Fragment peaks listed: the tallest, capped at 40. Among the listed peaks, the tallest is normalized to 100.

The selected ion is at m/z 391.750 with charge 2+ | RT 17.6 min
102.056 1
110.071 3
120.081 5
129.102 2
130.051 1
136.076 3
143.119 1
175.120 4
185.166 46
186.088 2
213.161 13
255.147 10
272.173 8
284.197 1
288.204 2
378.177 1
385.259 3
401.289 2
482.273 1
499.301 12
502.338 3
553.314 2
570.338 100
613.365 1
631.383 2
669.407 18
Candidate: LVANIPR
Confidence: 99%
Alternatives: none
PTMs: none; Formula: C35H63N11O9; Bonds covered: 6 of 6; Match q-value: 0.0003; Measured neutral mass: 781.485 Da
Fragment annotation:
175.120,y1
185.166,a2
186.088,int. AN
213.161,b2
255.147,y2-NH3
272.173,y2
284.197,b3
385.259,y3
482.273,y4-NH3
499.301,y4
553.314,y5-NH3
570.338,y5
669.407,y6

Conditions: Conditions of this sample: material: cells; genotype: wild type; treatment: electron donor: methanol; dose: 20 mM; medium: sulfate basal medium with cobalt and vitamin B12; time: mid-exponential phase. Proteolytic enzyme: trypsin. Instrument: Orbitrap Exploris 480 (fragmentation by HCD).